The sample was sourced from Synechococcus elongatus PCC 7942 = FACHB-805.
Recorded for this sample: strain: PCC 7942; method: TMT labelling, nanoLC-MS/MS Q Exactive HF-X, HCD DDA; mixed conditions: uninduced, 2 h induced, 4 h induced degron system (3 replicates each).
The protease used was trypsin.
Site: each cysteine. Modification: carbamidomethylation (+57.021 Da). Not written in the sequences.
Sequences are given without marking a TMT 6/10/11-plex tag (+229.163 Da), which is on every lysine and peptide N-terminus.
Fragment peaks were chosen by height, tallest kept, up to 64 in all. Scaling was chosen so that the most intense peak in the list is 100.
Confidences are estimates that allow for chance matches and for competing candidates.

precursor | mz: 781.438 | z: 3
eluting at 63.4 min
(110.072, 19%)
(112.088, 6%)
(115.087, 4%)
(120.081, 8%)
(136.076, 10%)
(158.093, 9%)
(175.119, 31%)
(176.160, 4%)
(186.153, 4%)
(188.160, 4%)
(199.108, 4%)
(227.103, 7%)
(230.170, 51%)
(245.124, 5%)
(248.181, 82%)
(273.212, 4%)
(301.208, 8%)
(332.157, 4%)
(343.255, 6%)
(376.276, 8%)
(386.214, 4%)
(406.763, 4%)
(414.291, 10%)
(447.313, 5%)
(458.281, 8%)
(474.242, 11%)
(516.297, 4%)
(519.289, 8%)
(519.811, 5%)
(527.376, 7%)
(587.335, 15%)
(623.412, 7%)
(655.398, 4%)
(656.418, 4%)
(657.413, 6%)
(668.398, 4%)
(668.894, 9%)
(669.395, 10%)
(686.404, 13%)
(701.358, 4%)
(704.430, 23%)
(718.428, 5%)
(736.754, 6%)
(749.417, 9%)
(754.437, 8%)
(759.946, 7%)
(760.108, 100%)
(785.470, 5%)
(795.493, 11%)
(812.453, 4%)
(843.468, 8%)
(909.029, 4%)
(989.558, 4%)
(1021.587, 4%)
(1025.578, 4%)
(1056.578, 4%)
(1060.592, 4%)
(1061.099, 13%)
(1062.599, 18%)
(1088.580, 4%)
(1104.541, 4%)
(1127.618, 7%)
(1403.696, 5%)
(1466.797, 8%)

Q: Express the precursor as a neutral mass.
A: 2341.292 Da, which is the difference m/z − 1.00728 multiplied by 3.

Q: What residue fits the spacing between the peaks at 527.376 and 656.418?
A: The separation is 129.042, consistent with glutamate (E) at residue mass 129.043.

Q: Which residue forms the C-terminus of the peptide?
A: R (arginine).

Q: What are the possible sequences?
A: ALIERPELANVM[+15.9949]LQGLSSR (0.99)

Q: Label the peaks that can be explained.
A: 112.088: Imm-R-NH3; 158.093: y1-NH3; 175.119: y1; 230.170: whole tag; 245.124: y2-NH3; 273.212: a1; 301.208: b1; 332.157: y3-NH3; 406.763: b5^2+; 414.291: b2; 519.289: y5; 519.811: b7^2+; 527.376: b3; 656.418: b4; 668.894: b10^2+; 669.395: b10^2+ isotope; 718.428: b11^2+; 760.108: p-CH4SO^3+; 795.493: b5-NH3; 843.468: y8-CH4SO; 1021.587: b7-NH3; 1056.578: y10-CH4SO; 1127.618: y11-CH4SO; 1466.797: y14-CH4SO